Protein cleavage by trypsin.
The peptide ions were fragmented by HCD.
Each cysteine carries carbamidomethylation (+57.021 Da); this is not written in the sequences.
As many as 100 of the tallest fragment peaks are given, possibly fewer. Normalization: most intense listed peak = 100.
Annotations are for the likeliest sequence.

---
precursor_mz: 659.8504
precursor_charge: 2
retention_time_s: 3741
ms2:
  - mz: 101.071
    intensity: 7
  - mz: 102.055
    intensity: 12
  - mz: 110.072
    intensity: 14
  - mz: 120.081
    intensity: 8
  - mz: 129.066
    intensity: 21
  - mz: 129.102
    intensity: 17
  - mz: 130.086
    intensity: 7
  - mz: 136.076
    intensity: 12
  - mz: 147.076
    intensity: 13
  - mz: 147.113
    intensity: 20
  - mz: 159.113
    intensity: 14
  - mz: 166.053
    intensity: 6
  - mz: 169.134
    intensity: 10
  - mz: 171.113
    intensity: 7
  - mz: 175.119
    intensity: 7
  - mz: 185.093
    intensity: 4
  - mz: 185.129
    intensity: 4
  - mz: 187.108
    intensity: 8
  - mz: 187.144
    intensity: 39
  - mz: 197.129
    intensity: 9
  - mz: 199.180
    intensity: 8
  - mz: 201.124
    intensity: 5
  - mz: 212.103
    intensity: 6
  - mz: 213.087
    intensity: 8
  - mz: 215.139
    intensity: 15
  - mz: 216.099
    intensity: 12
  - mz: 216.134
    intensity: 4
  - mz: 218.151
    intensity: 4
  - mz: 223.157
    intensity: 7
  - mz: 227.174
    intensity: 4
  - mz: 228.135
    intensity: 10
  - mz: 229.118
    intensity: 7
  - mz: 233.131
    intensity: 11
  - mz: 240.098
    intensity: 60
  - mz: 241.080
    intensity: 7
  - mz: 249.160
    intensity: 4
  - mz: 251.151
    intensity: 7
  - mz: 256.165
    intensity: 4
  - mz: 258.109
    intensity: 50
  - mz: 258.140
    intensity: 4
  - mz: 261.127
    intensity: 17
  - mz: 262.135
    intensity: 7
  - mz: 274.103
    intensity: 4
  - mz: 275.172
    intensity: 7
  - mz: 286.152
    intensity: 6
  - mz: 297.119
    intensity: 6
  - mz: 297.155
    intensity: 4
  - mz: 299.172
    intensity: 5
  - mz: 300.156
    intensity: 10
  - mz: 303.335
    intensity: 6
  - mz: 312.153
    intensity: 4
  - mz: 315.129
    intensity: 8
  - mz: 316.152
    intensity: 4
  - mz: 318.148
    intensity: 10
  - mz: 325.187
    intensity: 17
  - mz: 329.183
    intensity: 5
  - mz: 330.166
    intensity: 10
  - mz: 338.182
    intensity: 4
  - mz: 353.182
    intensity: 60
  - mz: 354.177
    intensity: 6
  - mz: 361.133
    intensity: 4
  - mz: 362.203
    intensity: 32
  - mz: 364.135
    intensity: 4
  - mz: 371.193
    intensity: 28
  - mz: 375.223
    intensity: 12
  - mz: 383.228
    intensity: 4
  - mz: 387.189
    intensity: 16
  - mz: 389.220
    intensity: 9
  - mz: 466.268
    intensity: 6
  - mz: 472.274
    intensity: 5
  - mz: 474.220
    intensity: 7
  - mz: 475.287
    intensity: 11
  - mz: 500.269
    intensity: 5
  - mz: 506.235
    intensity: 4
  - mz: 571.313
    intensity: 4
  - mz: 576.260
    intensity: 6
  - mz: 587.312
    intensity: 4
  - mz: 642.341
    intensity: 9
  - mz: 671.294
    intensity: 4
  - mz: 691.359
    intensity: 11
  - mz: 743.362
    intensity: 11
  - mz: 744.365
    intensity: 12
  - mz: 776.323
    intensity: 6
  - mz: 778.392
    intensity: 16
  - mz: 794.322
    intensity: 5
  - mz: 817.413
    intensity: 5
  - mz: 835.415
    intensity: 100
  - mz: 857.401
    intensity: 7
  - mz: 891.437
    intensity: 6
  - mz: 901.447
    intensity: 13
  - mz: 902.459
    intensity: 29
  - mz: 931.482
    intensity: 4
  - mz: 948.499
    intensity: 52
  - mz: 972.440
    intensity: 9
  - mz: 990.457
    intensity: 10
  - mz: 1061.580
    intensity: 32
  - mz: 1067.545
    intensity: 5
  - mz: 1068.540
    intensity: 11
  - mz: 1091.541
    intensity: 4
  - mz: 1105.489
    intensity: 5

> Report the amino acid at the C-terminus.
Lysine, K.

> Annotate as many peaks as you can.
101.071: immonium Q
102.055: a1
129.102: y1-H2O
130.086: y1-NH3
147.113: y1
171.113: LG internal
199.180: LL-CO internal
201.124: IS internal
216.099: SQ internal
227.174: LL internal
240.098: b2-H2O
241.080: b2-NH3
258.109: b2
275.172: y2
312.153: SEI-H2O internal
329.183: ISQ internal
330.166: SEI internal
353.182: b3-H2O
361.133: GSSE internal
362.203: y3
371.193: b3
466.268: b4-H2O
475.287: y4
691.359: y6
778.392: y7
817.413: y8-H2O
835.415: y8
931.482: y9-NH3
948.499: y9
1061.580: y10

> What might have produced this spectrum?
EQLLGSSEISQK [0.99]

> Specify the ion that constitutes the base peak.
The peak at m/z 835.415 comes from y8, that is, the last 8 residues (GSSEISQK), charge 1+.

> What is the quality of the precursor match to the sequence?
Using the theoretical m/z of 659.8461, one obtains an error of +6.5 ppm.

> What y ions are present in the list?
y1, y2, y3, y4, y6, y7, y8, y9 and y10.

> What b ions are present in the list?
b2 and b3.